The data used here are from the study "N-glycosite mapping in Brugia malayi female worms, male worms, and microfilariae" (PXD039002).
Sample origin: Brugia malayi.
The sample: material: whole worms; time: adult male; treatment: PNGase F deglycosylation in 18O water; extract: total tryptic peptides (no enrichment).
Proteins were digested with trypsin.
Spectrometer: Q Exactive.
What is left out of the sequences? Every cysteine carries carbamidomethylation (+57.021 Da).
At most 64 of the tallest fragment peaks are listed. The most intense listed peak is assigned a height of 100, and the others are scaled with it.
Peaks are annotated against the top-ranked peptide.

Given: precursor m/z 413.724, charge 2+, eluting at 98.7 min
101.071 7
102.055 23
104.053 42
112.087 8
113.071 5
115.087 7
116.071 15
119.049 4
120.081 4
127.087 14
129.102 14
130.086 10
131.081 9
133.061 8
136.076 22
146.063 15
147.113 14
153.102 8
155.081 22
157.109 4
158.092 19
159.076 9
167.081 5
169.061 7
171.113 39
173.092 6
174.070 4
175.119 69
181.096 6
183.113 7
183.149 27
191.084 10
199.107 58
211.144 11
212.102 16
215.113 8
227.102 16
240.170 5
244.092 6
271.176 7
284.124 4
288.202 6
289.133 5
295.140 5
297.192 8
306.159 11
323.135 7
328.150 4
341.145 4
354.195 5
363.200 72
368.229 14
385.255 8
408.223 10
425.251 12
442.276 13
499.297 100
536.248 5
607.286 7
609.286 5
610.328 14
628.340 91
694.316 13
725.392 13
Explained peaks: 499.297: y5, 628.340: y6, 363.200: y7++, 175.119: y1, 199.107: b2, 171.113: a2, 183.149: int PI-CO, 102.055: immonium E, 155.081: int GP, 158.092: y1-NH3, 212.102: int GGP, 227.102: int PE, 610.328: y6-H2O, 127.087: int GP-CO, 368.229: y3-NH3, 442.276: y4, 725.392: y7, 425.251: y4-NH3, 306.159: y6-NH3++, 211.144: int PI, 112.087: immonium R-NH3, 385.255: y3, 271.176: y2-NH3, 288.202: y2, 244.092: int EGG, 181.096: b2-H2O, 354.195: y7-H2O++, 284.124: int PEG, 341.145: int PEGG, 328.150: b3, 157.109: y1-H2O
Best hit: TPEGGPIR
Assignment confidence: 99%
PTMs: none
Formula: C35H59N11O12
Monoisotopic mass: 825.4345 Da
Intensity explained: 70%
Bond coverage: 7 of 7
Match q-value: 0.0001
Protein: Bm357 (Bm357, A0A0H5S594)
Location: 223-230
Observed mass: 825.433 Da
Residues the ladder does not order: none